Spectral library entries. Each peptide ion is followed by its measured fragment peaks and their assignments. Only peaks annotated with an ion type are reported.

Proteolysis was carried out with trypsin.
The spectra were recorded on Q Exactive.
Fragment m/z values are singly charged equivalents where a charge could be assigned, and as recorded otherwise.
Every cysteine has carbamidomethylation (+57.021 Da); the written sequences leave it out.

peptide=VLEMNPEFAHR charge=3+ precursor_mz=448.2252
102.055 115 imm E
104.053 80 imm M
110.071 141 imm H
120.080 269 imm F
158.093 27 y1-NH3
175.118 342 y1
185.163 503 a2
199.106 97 internal PE-CO
213.158 190 b2
215.137 109 internal LE-CO
227.101 106 internal PE
233.094 121 internal EM-CO
243.079 58 internal EM-H2O
243.132 151 internal LE
246.089 77 internal MN
261.089 60 internal EM
295.150 36 y2-NH3
312.177 61 y2
374.172 34 internal LEM
383.211 162 y3
435.711 69 y7++
530.281 361 y4
659.316 80 y5
739.352 39 y6-NH3
756.374 999 y6
870.404 177 y7
Reliability: 0.99

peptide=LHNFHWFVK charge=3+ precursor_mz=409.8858
110.071 999 imm H
120.080 298 imm F
129.102 285 y1-H2O
130.086 298 y1-NH3
147.112 261 y1
159.091 698 imm W
223.155 38 a2
246.181 113 y2
251.150 136 b2
252.108 98 internal HN
324.144 65 internal HW
334.154 53 internal WF
365.190 38 b3
372.187 52 y8+++
393.247 48 y3
399.176 85 internal HNF
418.203 66 b6++
536.232 59 internal HNFH
579.326 80 y4
621.326 45 a5
649.310 69 b5
Reliability: 0.99

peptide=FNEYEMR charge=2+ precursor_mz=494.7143
102.056 21 imm E
112.087 23 imm R-NH3
120.081 999 imm F
136.075 68 imm Y
158.092 37 y1-NH3
175.119 175 y1
245.093 67 b2-NH3
262.117 54 b2
289.131 26 y2-NH3
293.111 25 internal EY
306.158 179 y2
374.134 26 b3-NH3
435.202 122 y3
598.264 109 y4
709.293 20 y5-H2O
727.305 140 y5
824.316 51 y6-NH3
841.348 90 y6
Reliability: 0.99

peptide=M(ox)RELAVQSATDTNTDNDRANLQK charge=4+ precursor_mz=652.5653
101.071 242 imm Q
129.102 180 y1-H2O
130.086 83 y1-NH3
131.081 52 internal SA-CO
143.118 43 internal AV-CO
147.112 150 y1
159.076 62 internal SA
171.112 31 internal AV
189.087 35 internal TD-CO
198.087 139 internal QS-H2O
199.070 59 internal TD-H2O
216.097 94 internal QS
217.081 87 internal TD
228.133 51 internal VQ
242.149 31 internal LQ
257.159 39 y2-H2O
258.144 125 y2-NH3
275.170 32 y2
309.155 42 b5++
358.690 54 b6++
388.255 43 y3
546.270 164 b4
553.307 206 b5-CH4SO
587.790 36 y10++
589.308 106 a5
617.304 999 b5
688.374 185 a6
716.372 638 b6
729.427 35 y6
794.858 39 y14-NH3++
838.880 78 y15++
844.425 45 b7
882.413 106 b16++
913.448 103 b8-H2O
958.493 72 y8
1174.565 56 y10
1288.623 102 y11
1389.669 311 y12
1504.684 192 y13
1605.735 368 y14
1873.836 76 y17-H2O
1874.821 128 y17-NH3
Reliability: 0.99

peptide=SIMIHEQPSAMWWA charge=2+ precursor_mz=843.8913
104.053 50 imm M
110.071 53 imm H
159.091 999 imm W
173.127 63 a2
201.122 54 b2
238.117 21 internal PSA-H2O
256.128 11 internal PSA
267.107 21 internal HE
276.133 169 y2
290.130 19 internal MW-CO
318.126 43 internal MW
332.162 35 b3
345.170 54 internal WW-CO
373.161 43 internal WW
377.152 26 internal HEQ-H2O
387.169 12 internal PSAM
395.164 33 internal HEQ
538.756 22 b10-H2O++
554.312 15 a5
573.242 20 internal PSAMW
582.303 41 b5
613.280 11 b11++
711.343 58 b6
839.400 138 b7
1076.505 19 b10-H2O
1094.526 49 b10
1197.562 12 a11
1225.564 122 b11
Reliability: 0.99